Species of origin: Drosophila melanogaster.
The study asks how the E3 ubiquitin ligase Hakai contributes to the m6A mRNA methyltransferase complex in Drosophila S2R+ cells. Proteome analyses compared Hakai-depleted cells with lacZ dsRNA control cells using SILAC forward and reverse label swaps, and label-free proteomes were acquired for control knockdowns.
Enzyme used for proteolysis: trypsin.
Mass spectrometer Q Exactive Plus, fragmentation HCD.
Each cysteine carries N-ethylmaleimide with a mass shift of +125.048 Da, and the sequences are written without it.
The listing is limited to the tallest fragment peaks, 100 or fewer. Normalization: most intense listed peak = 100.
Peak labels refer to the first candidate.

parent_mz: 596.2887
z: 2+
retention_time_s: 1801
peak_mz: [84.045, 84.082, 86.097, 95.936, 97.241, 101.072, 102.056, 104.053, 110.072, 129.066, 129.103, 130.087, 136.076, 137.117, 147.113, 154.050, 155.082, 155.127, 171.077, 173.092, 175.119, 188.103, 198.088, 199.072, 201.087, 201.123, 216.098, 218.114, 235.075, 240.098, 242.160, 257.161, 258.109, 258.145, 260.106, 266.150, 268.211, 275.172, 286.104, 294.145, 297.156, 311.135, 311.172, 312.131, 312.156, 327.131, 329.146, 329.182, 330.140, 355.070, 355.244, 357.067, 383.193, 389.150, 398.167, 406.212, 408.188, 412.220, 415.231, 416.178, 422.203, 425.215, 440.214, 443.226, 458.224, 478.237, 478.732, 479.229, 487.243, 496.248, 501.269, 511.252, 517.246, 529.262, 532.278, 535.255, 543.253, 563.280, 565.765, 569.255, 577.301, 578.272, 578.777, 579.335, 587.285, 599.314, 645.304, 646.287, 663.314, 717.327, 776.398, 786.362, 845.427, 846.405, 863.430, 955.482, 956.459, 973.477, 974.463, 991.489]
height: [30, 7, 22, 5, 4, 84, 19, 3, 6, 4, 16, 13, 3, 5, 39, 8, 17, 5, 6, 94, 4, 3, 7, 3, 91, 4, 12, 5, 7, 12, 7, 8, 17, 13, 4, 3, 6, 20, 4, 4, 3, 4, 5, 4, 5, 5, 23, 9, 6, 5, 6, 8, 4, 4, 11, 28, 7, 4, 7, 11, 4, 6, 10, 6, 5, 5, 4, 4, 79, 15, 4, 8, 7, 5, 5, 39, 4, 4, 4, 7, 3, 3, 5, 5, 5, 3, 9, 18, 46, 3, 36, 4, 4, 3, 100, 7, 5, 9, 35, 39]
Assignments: 84.045 -> imm(E-18); 84.082 -> imm(K-17); 86.097 -> imm(L/I); 101.072 -> imm(Q); 102.056 -> imm(E); 104.053 -> imm(M); 129.103 -> y1-18; 130.087 -> y1-17; 147.113 -> y1; 173.092 -> a2; 188.103 -> internal-QS-28; 198.088 -> internal-QS-18; 201.087 -> b2; 201.123 -> internal-SL; 216.098 -> internal-QS; 240.098 -> internal-EQ-18; 257.161 -> y2-18; 258.109 -> internal-EQ; 258.145 -> y2-17; 260.106 -> internal-MQ; 275.172 -> y2; 311.135 -> b3-18; 311.172 -> internal-QSL-18; 329.146 -> b3; 329.182 -> internal-QSL; 389.150 -> internal-QEM; 398.167 -> b4-18; 406.212 -> y3; 416.178 -> b4; 458.224 -> internal-EQSL; 487.243 -> y8-18^2; 496.248 -> y8^2; 501.269 -> a5; 511.252 -> b5-18; 517.246 -> y4-18; 529.262 -> b5; 535.255 -> y4; 587.285 -> p-18^2; 645.304 -> y5-18; 646.287 -> y5-17; 663.314 -> y5; 776.398 -> y6; 786.362 -> b7; 845.427 -> y7-18; 846.405 -> y7-17; 863.430 -> y7; 973.477 -> y8-18; 974.463 -> y8-17; 991.489 -> y8
Best hit: AEQSLQEMQK (secure, 99%)
Modified residues: none; Precursor error: +2.3 ppm; Bonds covered: 8 of 9; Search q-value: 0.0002; Observed mass: 1190.563 Da; Residues whose order the peaks leave open: A1-E2